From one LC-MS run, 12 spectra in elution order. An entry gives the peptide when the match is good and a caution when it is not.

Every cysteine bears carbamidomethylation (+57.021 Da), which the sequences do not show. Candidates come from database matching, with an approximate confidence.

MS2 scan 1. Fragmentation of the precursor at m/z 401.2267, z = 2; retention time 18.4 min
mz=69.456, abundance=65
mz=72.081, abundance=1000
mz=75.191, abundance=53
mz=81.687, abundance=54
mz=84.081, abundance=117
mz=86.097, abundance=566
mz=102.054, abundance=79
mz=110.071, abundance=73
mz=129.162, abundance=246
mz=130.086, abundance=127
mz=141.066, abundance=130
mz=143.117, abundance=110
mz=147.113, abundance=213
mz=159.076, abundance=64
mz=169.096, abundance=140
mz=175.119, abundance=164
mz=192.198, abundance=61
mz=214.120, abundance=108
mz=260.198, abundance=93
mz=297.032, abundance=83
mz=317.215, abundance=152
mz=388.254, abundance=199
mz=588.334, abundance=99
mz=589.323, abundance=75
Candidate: VNAEAGLK, probability 0.99
Monoisotopic mass: 800.4392 Da
Interpreted peaks: 72.081 is immonium V; 84.081 is immonium K-NH3; 86.097 is immonium L/I; 102.054 is immonium E; 130.086 is y1-NH3; 147.113 is y1; 214.120 is b2; 260.198 is y2; 317.215 is y3; 388.254 is y4; 588.334 is y6

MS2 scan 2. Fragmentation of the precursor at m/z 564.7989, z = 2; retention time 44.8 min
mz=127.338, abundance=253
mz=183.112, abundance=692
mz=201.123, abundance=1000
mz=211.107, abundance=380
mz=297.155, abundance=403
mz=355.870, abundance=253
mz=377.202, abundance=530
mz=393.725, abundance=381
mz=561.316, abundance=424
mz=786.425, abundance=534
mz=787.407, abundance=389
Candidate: EVNPQAITEK, probability 0.90
Monoisotopic mass: 1127.5823 Da
Interpreted peaks: 201.123 is a2; 211.107 is b2-H2O; 297.155 is internal PQA; 377.202 is y3; 393.725 is y7^2; 561.316 is y5; 786.425 is y7

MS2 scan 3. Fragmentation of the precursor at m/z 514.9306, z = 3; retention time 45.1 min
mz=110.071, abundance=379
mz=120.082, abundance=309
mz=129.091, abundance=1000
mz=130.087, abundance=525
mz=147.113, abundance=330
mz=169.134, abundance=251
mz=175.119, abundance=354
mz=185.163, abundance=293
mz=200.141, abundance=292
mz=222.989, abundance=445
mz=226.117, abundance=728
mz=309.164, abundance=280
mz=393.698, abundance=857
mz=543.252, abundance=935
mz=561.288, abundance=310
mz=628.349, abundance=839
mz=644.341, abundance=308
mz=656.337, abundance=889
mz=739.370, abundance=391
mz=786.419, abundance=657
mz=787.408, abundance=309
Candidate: AREEGITPQEVADK, probability 0.90
Monoisotopic mass: 1541.7686 Da
Interpreted peaks: 130.087 is y1-NH3; 147.113 is y1; 393.698 is y7^2; 543.252 is b5; 561.288 is y5; 656.337 is b6; 739.370 is b7-H2O

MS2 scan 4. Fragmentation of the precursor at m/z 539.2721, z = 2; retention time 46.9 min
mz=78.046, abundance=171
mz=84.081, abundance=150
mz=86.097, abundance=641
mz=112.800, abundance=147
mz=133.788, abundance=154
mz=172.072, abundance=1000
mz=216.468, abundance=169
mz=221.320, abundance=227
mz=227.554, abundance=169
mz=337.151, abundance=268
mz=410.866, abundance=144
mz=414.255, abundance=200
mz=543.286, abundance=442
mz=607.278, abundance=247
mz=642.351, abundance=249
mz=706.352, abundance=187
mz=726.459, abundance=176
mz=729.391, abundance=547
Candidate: GNLSVEVM[Oxidation]GR, probability 0.90
Monoisotopic mass: 1076.5284 Da
Interpreted peaks: 86.097 is immonium L/I; 172.072 is b2; 543.286 is y5-CH4SO; 607.278 is y5; 706.352 is y6; 729.391 is y7-CH4SO

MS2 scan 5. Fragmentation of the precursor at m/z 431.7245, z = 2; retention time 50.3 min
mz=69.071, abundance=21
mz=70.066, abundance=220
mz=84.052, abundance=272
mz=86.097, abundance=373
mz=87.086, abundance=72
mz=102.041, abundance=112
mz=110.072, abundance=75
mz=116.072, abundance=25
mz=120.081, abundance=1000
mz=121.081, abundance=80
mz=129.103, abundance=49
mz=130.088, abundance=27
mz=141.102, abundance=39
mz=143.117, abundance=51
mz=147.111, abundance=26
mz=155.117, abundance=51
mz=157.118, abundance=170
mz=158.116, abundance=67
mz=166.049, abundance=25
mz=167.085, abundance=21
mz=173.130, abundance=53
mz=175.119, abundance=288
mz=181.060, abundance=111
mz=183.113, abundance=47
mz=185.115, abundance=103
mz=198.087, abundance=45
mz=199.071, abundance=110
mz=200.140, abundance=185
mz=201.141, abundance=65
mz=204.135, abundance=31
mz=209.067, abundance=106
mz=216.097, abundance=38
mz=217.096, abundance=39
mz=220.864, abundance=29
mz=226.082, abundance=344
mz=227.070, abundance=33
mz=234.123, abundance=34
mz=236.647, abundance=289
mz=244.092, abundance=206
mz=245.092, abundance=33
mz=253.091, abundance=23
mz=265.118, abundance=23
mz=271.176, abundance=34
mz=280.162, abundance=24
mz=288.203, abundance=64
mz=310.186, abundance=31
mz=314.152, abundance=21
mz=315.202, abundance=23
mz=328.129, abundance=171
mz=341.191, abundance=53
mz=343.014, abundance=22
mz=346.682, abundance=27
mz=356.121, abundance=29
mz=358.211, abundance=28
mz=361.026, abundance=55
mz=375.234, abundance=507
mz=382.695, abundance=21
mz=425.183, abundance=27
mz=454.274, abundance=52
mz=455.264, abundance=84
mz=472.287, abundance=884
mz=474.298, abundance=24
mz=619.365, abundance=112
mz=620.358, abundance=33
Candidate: ENFPSIR, probability 0.99
Monoisotopic mass: 861.4345 Da
Interpreted peaks: 70.066 is immonium P; 86.097 is immonium L/I; 120.081 is immonium F; 175.119 is y1; 216.097 is a2; 226.082 is b2-H2O; 236.647 is y4^2; 244.092 is b2; 271.176 is y2-NH3; 288.203 is y2; 358.211 is y3-NH3; 375.234 is y3; 454.274 is y4-H2O; 455.264 is y4-NH3; 472.287 is y4

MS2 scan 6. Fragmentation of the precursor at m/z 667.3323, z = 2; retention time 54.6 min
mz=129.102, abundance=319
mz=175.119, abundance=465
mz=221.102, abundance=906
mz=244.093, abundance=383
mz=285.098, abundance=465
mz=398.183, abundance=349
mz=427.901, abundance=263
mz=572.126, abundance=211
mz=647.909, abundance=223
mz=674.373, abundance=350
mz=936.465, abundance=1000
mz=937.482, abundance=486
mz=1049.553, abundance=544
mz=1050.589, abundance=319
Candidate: M[Oxidation]HIFDELKER, probability 0.90
Monoisotopic mass: 1332.6496 Da
Interpreted peaks: 175.119 is y1; 221.102 is b2-CH4SO; 285.098 is b2; 398.183 is b3; 674.373 is y5; 936.465 is y7; 1049.553 is y8

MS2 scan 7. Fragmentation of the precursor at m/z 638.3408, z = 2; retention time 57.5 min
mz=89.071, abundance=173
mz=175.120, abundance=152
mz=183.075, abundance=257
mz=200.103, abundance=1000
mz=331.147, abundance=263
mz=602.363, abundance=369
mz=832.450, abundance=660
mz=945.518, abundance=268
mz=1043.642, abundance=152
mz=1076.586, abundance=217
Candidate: AQMLTEGIVASR, probability 0.90
Monoisotopic mass: 1274.6653 Da
Interpreted peaks: 175.120 is y1; 183.075 is b2-NH3; 200.103 is b2; 331.147 is b3; 602.363 is y6; 832.450 is y8; 945.518 is y9; 1076.586 is y10

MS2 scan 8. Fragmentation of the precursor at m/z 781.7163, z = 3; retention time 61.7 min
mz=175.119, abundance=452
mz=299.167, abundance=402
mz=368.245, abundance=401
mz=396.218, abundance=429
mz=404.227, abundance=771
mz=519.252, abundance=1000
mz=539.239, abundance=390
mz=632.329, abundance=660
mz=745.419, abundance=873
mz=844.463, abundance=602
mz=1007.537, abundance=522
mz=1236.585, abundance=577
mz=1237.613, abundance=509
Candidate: QGLEQAQTNHNDYVLIDTAGR, probability 0.90
Monoisotopic mass: 2342.1251 Da
Interpreted peaks: 175.119 is y1; 299.167 is b3; 404.227 is y4; 519.252 is y5; 539.239 is b5-NH3; 632.329 is y6; 745.419 is y7; 1007.537 is y9

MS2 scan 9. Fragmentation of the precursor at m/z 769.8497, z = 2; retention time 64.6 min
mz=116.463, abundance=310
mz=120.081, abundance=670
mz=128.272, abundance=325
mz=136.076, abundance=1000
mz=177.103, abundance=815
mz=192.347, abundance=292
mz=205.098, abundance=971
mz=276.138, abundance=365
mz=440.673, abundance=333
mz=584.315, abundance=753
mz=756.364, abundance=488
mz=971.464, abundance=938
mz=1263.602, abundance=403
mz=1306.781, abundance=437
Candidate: GFAYESQGDVYFR, probability 0.90
Monoisotopic mass: 1537.6838 Da
Interpreted peaks: 120.081 is immonium F; 136.076 is immonium Y; 177.103 is a2; 205.098 is b2; 276.138 is b3; 584.315 is y4; 756.364 is y6; 971.464 is y8

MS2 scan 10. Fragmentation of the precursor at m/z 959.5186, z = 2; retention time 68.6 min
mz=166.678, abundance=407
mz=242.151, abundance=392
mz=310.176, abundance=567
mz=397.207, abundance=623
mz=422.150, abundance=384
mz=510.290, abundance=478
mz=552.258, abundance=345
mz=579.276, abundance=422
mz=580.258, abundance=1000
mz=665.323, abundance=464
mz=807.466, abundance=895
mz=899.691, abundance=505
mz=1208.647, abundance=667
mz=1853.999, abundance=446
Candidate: QLSMHIAAMKPTVLSYK, probability 0.45; or QISMHIAAMKPTVLSYK, probability 0.45
Interpreted peaks, taking the likeliest candidate: 242.151 is b2; 310.176 is y2; 397.207 is y3; 510.290 is y4; 579.276 is b5-H2O; 580.258 is b5-NH3; 807.466 is y7; 1208.647 is b11

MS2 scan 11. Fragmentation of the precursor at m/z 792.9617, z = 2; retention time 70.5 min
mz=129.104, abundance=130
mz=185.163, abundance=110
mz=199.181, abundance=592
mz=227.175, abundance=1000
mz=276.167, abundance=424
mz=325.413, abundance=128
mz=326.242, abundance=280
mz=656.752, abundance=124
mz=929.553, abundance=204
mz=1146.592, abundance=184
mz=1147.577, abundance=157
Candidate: LLVIGCGGVAQVAISK, probability 0.90
Monoisotopic mass: 1583.9069 Da
Interpreted peaks: 129.104 is y1-H2O; 199.181 is a2; 227.175 is b2; 326.242 is b3; 929.553 is y10; 1146.592 is y12

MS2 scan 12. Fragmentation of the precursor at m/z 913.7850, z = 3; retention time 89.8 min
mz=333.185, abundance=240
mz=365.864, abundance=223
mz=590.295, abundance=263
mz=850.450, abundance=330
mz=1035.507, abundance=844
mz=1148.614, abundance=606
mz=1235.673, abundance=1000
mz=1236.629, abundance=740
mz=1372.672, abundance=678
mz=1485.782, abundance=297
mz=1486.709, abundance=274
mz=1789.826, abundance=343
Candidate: GIYPTSANFSTDLHSLGQFIQEGTR, probability 0.90
Monoisotopic mass: 2738.3300 Da
Interpreted peaks: 333.185 is y3; 590.295 is y5; 850.450 is y7; 1035.507 is y9; 1148.614 is y10; 1372.672 is y12; 1485.782 is y13; 1486.709 is b14-H2O

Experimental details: Species in the dataset: Streptococcus pneumoniae TIGR4 and Streptococcus pneumoniae D39. Cell lysates of Streptococcus pneumoniae strains TIGR4, a TIGR4 prp deletion mutant and D39 were fractionated by size-exclusion chromatography to identify an unknown protease. Protein bands from SDS-PAGE of the collected fractions were excised and identified by LC-MS/MS. Experimental condition: strain: D39; genotype: wild type; material: cell lysate; extract: size-exclusion fractions 4-5, >10 kDa, SDS-PAGE band. The proteins were cleaved with trypsin. The data come from Q Exactive HF.